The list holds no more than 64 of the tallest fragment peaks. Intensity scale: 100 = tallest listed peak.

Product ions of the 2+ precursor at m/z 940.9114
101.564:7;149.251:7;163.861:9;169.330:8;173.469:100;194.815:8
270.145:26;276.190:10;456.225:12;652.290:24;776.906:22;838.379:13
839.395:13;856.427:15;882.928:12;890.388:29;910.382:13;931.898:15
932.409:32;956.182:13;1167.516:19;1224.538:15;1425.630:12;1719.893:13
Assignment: TPAWNSGGSNAWSTDSSR
Match confidence: good
Other possibilities: none
Modifications: none; Elemental formula: C78H113N25O30; Theoretical neutral mass: 1879.8085 Da; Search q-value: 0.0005; Taxon: Schizosaccharomyces japonicus; Residues whose order the peaks leave open: P2-A3, N5-S6, G8-A11, S13-R18
Labelled peaks: 652.29 [y6]; 838.38 [y7]; 1167.52 [y11]; 1224.54 [y12]; 890.39 [y17(2+)]; 270.15 [b3]; 456.23 [b4]; 931.90 [precursor-18(2+)]; 932.41 [precursor-17(2+)]

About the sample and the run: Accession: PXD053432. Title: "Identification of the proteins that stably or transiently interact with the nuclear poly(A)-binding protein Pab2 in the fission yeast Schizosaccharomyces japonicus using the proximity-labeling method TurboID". Origin (species): Schizosaccharomyces japonicus. Sample details: material: vegetative cells; genotype: Pab2-TurboID fusion; treatment: bait: Pab2-TurboID proximity labeling; extract: streptavidin enrichment of biotinylated proteins. The enzyme used for digestion was trypsin. Instrument and fragmentation method: Orbitrap Fusion, HCD.